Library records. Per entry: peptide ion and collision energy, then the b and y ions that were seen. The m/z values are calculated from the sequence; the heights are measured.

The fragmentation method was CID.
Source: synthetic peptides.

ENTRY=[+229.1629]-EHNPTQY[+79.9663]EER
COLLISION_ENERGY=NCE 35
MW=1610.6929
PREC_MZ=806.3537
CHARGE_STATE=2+
Peak m/z, Relative intensity %, annotation
304.162, 20, y2
359.213, 42, b1
402.650, 2, y5++
404.711, 3, b5++
433.204, 7, y3
453.174, 2, y6++
468.740, 4, b6++
496.272, 51, b2
558.721, 4, y8++
590.255, 17, b7++
610.315, 100, b3
627.251, 5, y9++
654.777, 23, b8++
676.234, 28, y4
707.367, 27, b4
719.298, 42, b9++
905.340, 15, y6
936.474, 18, b6
1002.393, 71, y7
1116.436, 37, y8
1179.503, 8, b7
1253.495, 30, y9
1308.546, 26, b8
1437.589, 31, b9
END

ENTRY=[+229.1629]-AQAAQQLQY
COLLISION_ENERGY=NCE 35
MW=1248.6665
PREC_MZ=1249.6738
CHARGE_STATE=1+
Peak m/z, Relative intensity %, annotation
429.266, 11, b2
500.303, 15, b3
571.340, 19, b4
699.399, 32, b5
827.457, 72, b6
940.541, 77, b7
949.474, 2, y8
1068.600, 100, b8
END

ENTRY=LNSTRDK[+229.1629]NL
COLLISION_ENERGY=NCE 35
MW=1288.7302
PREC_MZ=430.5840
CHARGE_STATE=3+
Peak m/z, Relative intensity %, annotation
228.134, 17, b2
246.145, 2, y2
286.661, 1, b5++
315.166, 2, b3
416.214, 2, b4
437.769, 4, y5++
488.293, 15, y6++
522.804, 12, b7++
531.809, 100, y7++
572.315, 4, b5
579.825, 32, b8++
588.830, 57, y8++
END